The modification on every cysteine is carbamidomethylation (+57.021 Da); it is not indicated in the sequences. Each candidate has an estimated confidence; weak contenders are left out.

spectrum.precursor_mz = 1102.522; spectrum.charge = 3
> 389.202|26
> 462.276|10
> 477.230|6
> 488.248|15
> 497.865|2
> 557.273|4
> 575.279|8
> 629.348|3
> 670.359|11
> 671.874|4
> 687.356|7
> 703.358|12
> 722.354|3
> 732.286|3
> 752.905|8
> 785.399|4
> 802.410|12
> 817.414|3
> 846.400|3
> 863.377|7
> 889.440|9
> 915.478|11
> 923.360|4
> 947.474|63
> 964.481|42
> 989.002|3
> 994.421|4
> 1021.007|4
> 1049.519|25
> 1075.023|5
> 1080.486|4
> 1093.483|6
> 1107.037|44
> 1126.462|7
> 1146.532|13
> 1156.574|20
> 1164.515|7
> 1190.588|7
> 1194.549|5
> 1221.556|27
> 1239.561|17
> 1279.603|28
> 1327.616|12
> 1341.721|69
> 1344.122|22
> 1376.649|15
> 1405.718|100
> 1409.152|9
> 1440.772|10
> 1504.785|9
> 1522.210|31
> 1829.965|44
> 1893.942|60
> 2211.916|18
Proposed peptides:
#1 YVGGIEEDMVDGFPYEVPEEYRNM[Oxidation]PLLK: 0.90
Elemental formula: C149H221N33O48S2 | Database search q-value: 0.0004
What each peak is:
ion	m/z
y11	1405.718
y11++	703.358
y12	1504.785
y13++	817.414
y15	1893.942
y15++	947.474
y16++	1021.007
y17++	1049.519
y18++	1107.037
y19++	1156.574
y21++	1279.603
y22++	1344.122
y26++	1522.210
b8	863.377
b9	994.421
b10	1093.483
y11-CH4SO	1341.721
y15-CH4SO++	915.478

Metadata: The sample was prepared from Arabidopsis thaliana. Recorded for this sample: strain: Col-0; time: 2.5 weeks growth; medium: soil, 16 hour photoperiod. Cleaved with trypsin. The experiment used Q Exactive as its mass spectrometer.